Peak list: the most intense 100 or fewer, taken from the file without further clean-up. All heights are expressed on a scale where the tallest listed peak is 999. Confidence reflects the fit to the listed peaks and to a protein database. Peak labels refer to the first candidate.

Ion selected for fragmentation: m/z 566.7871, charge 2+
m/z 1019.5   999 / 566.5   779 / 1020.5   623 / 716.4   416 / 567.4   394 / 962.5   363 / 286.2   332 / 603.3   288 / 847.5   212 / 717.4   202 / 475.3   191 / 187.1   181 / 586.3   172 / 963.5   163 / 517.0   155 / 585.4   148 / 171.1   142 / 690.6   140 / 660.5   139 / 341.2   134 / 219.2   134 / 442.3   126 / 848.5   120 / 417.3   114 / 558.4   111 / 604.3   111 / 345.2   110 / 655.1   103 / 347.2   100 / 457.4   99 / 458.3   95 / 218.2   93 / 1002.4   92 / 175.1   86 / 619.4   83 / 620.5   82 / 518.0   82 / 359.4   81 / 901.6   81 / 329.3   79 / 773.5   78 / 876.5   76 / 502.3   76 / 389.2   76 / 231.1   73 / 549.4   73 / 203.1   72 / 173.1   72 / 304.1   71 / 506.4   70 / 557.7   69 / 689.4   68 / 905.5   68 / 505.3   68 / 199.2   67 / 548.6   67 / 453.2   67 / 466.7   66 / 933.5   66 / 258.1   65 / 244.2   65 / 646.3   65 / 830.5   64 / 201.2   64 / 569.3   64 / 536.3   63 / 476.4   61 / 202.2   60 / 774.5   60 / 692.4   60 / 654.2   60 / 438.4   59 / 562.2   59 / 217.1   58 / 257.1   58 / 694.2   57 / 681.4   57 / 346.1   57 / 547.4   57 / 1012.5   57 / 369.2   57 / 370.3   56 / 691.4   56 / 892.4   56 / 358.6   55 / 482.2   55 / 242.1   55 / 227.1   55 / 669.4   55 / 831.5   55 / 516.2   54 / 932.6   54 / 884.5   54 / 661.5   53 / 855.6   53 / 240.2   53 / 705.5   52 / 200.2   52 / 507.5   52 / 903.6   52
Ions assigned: 171.1 = b2, 201.2 = y2-NH3, 218.2 = y2, 258.1 = a3, 286.2 = b3, 329.3 = y3-H2O, 347.2 = y3, 389.2 = a4, 417.3 = b4, 475.3 = y4, 476.4 = y4 isotope, 586.3 = y5-NH3, 603.3 = y5, 604.3 = y5 isotope, 716.4 = y6, 717.4 = y6 isotope, 847.5 = y7, 848.5 = y7 isotope, 962.5 = y8, 963.5 = y8 isotope, 1019.5 = y9, 1020.5 = y9 isotope
Plausible peptides:
#1 IGDMLQQEAK (almost certain, 99%)
Mods: none; Calculated mass: 1131.5594 Da; Intensity explained: 42%; Backbone bonds with an ion: 8 of 9

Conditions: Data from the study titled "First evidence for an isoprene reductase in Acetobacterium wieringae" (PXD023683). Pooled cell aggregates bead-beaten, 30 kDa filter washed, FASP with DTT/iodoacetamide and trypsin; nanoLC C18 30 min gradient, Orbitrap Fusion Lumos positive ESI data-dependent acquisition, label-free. For digestion, trypsin was used. Instrument: Orbitrap Fusion Lumos, HCD. MS2 resolution: low (0.5 m/z tolerance).